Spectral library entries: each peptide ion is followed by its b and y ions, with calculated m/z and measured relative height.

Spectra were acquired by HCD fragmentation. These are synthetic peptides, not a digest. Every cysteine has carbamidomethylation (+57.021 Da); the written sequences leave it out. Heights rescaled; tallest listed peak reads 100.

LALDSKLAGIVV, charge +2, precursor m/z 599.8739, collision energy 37
118.086 34 y1
185.128 100 b2
217.155 90 y2
298.213 11 b3
413.239 14 b4
435.258 3 b9 2+
500.271 8 b5
628.366 25 b6
741.451 15 b7
786.508 8 y8
812.488 9 b8
869.509 76 b9
901.535 10 y9
982.593 44 b10
1014.619 9 y10
1081.662 4 b11
1085.656 5 y11

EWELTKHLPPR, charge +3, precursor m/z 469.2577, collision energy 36
175.119 38 y1
185.116 2 y3 2+
272.172 13 y2
310.187 19 y5 2+
316.129 1 b2
369.224 100 y3
374.235 4 y6 2+
424.759 5 y7 2+
481.301 6 y8 2+
482.309 45 y4
545.822 5 y9 2+
619.367 42 y5
747.462 7 y6
848.510 7 y7

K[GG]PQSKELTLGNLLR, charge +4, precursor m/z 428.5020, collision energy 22
175.119 31 y1
258.169 10 y4 2+
286.679 8 y5 2+
288.203 91 y2
343.221 13 y6 2+
401.287 43 y3
406.717 15 b6 2+
463.259 42 b7 2+
513.783 100 b8 2+
515.330 32 y4
570.325 20 b9 2+
572.352 75 y5
598.835 31 b10 2+
655.857 40 b11 2+
685.436 19 y6

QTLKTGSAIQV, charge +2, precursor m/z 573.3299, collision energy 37
118.086 62 y1
230.114 67 b2
246.145 100 y2
343.198 29 b3
359.229 5 y3
394.219 14 b8 2+
402.235 29 y8 2+
471.293 14 b4
572.340 10 b5
629.362 10 b6
716.394 14 b7
787.431 76 b8
803.462 5 y8
900.515 29 b9
916.546 10 y9

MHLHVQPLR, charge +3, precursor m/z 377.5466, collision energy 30
175.119 37 y1
193.132 6 y3 2+
260.128 6 b4 2+
269.107 29 b2
288.203 8 y2
309.663 2 b5 2+
373.692 4 b6 2+
375.224 28 y6 2+
382.191 22 b3
385.256 100 y3
431.767 10 y7 2+
500.296 18 y8 2+
513.314 32 y4
519.250 21 b4
612.383 41 y5
618.318 6 b5
749.442 45 y6
862.526 7 y7

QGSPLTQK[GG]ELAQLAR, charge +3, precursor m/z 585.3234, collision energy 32
175.119 18 y1
186.087 15 b2
246.156 16 y2
273.119 12 b3
279.672 2 y5 2+
336.214 2 y6 2+
359.240 26 y3
483.256 3 b5
487.299 50 y4
521.804 12 y8 2+
558.336 100 y5
584.304 4 b6
585.833 5 y9 2+
636.357 11 y10 2+
671.420 74 y6
692.899 3 y11 2+
712.362 7 b7
741.425 26 y12 2+
784.941 3 y13 2+
800.462 64 y7
813.452 2 y14 2+
1042.600 21 y8
1170.659 5 y9
1271.707 5 y10

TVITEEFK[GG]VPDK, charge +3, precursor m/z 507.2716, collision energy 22
147.113 2 y1
201.123 31 b2
314.207 3 b3
350.703 1 y5 2+
359.193 22 y3
424.237 3 y6 2+
458.261 11 y4
488.759 1 y7 2+
531.777 1 b8 2+
553.280 5 y8 2+
603.804 20 y9 2+
660.346 100 y10 2+
673.340 2 b6
700.399 7 y5
709.880 4 y11 2+
820.409 1 b7
847.467 6 y6
976.510 5 y7
1105.552 5 y8
1206.600 2 y9

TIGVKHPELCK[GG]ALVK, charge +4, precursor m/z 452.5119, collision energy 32
147.113 100 y1
215.139 53 b2
246.181 49 y2
250.166 10 b5 2+
272.160 9 b3
336.724 3 y5 2+
359.265 30 y3
367.221 9 b7 2+
371.229 5 b4
430.302 44 y4
431.743 9 b8 2+
488.285 6 b9 2+
512.629 75 y12 3+
531.636 30 y13 3+
554.312 7 b14 3+
568.300 13 b10 2+
586.329 33 y9 2+
636.383 7 b6
654.858 10 y10 2+
672.440 13 y5
718.906 13 y11 2+
768.440 21 y12 2+
796.951 5 y13 2+
832.471 21 y6
945.555 14 y7
1074.598 6 y8
1171.650 11 y9